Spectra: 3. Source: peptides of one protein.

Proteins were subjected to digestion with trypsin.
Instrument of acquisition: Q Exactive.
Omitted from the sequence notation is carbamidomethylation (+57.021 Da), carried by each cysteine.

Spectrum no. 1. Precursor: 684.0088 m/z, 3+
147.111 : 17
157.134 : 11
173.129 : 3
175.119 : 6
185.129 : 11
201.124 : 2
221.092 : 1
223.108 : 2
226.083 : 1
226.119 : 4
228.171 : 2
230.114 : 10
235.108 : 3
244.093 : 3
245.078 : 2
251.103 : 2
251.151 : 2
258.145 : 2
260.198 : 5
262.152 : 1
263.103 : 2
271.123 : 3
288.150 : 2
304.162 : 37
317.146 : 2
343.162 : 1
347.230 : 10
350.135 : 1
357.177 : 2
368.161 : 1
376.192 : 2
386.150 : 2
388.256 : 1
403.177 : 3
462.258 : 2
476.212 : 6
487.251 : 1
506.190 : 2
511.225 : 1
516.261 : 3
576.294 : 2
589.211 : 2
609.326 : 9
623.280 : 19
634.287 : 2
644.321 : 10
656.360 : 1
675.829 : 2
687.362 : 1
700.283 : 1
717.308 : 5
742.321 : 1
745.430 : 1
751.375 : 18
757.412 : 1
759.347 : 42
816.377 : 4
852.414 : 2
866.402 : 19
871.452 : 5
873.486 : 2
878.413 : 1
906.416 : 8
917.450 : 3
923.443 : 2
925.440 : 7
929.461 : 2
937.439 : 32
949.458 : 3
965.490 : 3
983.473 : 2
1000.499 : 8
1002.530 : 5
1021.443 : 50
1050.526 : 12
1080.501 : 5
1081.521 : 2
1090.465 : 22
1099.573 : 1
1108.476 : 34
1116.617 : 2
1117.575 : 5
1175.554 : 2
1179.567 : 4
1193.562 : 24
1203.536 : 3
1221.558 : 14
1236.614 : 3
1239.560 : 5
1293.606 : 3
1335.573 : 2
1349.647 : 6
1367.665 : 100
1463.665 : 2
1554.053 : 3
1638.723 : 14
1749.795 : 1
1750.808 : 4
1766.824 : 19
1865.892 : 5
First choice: ALVKDETNEIADKFGDER
Match probability: 99%
Peak annotations:
- y2, 304.16
- y8, 937.44
- y5, 623.28
- y15, 1766.82
- y7, 866.40
- y6, 751.38
- y14, 1638.72
- y9, 1050.53
- a2, 157.13
- b2, 185.13
- b9, 1000.50
- y1, 175.12
- y4, 476.21
- y16, 1865.89
- b8, 871.45
- y10, 1179.57
- y11, 1293.61
- b9-NH3, 983.47
- internal NEI, 357.18
- y6 2+, 376.19
- b6, 656.36
- y15-NH3, 1749.80
- b7, 757.41

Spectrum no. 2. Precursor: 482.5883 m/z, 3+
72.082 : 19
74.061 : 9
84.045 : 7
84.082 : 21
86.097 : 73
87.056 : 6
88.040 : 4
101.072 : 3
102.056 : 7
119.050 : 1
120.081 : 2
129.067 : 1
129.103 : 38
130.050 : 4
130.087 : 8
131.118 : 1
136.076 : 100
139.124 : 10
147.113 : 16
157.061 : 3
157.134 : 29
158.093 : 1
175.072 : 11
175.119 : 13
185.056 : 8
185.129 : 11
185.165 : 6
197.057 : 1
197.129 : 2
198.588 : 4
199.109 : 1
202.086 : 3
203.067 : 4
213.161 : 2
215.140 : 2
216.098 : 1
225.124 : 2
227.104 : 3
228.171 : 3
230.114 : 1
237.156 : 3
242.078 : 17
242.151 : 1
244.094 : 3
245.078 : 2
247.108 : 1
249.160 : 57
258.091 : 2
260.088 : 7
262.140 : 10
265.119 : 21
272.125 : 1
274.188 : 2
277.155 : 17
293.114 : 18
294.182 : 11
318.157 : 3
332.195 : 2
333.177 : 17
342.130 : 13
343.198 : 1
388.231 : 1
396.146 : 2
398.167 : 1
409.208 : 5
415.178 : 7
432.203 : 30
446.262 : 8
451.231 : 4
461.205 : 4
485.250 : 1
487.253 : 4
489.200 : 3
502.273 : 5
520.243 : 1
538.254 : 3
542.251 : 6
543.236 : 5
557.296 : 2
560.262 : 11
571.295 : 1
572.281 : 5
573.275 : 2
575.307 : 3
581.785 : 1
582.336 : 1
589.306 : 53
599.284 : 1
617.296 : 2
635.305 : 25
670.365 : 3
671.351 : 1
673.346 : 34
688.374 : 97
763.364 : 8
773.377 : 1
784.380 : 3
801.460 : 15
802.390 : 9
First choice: ALVKDETNEIADK
Match probability: 99%
Peak annotations:
- immonium L/I, 86.10
- y1-H2O, 129.10
- a2, 157.13
- immonium K-NH3, 84.08
- immonium V, 72.08
- y3, 333.18
- y1, 147.11
- b2, 185.13
- y2, 262.14
- y1 2+, 74.06
- y1-NH3, 130.09
- y4, 446.26
- immonium E-H2O, 84.05
- immonium E, 102.06
- immonium N, 87.06
- immonium D, 88.04
- y5, 575.31
- b10 2+, 557.30
- y10-NH3 2+, 573.28
- internal VKD, 343.20
- y10 2+, 581.79
- y7-NH3, 773.38
Probably co-isolated: YLVSNNVR (2+, m/z 482.76): y1 175.12, y2 274.19, b2 277.16, y3 388.23, y4 502.27, y5 589.31, y6 688.37, y7 801.46

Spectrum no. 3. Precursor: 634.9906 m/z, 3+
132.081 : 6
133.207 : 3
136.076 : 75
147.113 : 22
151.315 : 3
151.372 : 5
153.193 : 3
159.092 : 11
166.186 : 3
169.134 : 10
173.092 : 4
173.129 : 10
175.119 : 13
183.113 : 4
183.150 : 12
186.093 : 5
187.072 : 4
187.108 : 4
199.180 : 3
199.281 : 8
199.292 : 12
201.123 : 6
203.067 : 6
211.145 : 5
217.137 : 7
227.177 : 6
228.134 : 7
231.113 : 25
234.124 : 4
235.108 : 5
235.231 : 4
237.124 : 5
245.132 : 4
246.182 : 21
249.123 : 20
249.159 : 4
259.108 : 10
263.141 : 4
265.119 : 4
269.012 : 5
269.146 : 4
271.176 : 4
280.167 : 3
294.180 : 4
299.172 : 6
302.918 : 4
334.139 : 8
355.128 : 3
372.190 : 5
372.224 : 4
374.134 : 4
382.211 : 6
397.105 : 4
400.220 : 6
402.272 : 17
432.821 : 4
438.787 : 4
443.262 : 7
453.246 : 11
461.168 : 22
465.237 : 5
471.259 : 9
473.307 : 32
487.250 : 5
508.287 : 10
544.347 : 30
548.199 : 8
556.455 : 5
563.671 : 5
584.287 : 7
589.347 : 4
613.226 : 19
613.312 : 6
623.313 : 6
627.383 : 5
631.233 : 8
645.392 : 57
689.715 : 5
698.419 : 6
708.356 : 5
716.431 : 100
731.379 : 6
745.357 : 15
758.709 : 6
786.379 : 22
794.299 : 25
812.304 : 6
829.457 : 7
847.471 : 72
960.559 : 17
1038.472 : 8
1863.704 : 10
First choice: EFSDSTYLLMATAAGVVK
Match probability: 99%
Peak annotations:
- y8, 716.43
- immonium Y, 136.08
- y9, 847.47
- y7, 645.39
- y5, 473.31
- y6, 544.35
- y1, 147.11
- b4-H2O, 461.17
- y2, 246.18
- a2, 249.12
- y4, 402.27
- y10, 960.56
- b2-H2O, 259.11
- y3 2+, 173.13
- b9-H2O, 1038.47
- b5-H2O, 548.20
- y9-H2O, 829.46
- internal LM-CO, 217.14
- internal AGV, 228.13
- internal SD, 203.07
- b7-H2O, 812.30
- internal AAGV, 299.17
- internal LL, 227.18
- y8-H2O, 698.42
- y7-H2O, 627.38
- internal FS, 235.11
- internal TY-CO, 237.12
- internal STYL, 465.24
- internal AT, 173.09
- internal TY, 265.12
- internal LM, 245.13
- internal LL-CO, 199.18

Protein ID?
DNA gyrase subunit A (gyrA, A0A0B7GWI4, Treponema phagedenis).

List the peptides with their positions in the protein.
ALVKDETNEIADK (470-482), ALVKDETNEIADKFGDER (470-487), EFSDSTYLLMATAAGVVK (610-627).

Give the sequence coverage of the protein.
36 of 838 amino acid residues (4%).